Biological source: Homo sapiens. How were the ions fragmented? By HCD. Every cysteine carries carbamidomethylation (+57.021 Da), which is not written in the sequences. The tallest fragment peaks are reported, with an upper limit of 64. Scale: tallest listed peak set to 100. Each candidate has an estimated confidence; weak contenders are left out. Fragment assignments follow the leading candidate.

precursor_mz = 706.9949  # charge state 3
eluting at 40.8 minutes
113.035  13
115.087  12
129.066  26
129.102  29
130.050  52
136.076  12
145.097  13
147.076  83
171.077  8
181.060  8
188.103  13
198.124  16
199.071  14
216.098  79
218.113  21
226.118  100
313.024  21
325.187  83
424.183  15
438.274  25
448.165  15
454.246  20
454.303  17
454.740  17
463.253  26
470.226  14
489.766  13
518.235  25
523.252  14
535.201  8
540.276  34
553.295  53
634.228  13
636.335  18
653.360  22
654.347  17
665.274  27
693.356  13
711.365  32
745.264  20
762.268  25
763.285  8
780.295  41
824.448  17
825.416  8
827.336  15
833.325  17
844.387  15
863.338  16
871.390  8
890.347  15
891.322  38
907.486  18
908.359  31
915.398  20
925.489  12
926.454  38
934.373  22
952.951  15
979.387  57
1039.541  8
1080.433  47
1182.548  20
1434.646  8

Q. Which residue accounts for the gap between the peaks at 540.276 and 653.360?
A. The peaks are 113.084 apart, matching leucine or isoleucine (L/I) with residue mass 113.084.

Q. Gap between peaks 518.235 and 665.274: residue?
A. The difference is 147.039, which corresponds to methionine (M) with oxidation, residue mass 147.035.

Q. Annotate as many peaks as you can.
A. y1 at 147.08; y2 at 218.11; y4 at 518.24; y5 at 665.27; y6 at 780.30; y7 at 908.36; y8 at 979.39; y9 at 1080.43; b2 at 216.10; b5 at 540.28; b6 at 653.36; b9 at 926.45; b10 at 1039.54; y1-H2O at 129.07; y1-NH3 at 130.05; y7-H2O at 890.35; y7-NH3 at 891.32; y8-CH4SO at 915.40; b2-NH3 at 199.07; b4-NH3 at 424.18; b5-NH3 at 523.25; b6-NH3 at 636.34; a2 at 188.10; int(PQ-CO) at 198.12; int(PQ) at 226.12; int(PQV) at 325.19; int(M[Oxidation]HY) at 448.17; int(PQVLD) at 553.30; int(PQVLDT) at 654.35; immonium Y at 136.08

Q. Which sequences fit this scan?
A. TNPQVLDTGLTAQDM[Oxidation]HYAQ, probability 0.99

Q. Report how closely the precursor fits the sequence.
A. -2.8 ppm, based on a calculated m/z of 706.9969.

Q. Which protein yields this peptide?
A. Low density lipoprotein receptor adapter protein 1 (LDLRAP1, Q5SW96), residues 267 to 285.

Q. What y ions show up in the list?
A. y1, y2, y4, y5, y6, y7, y8 and y9.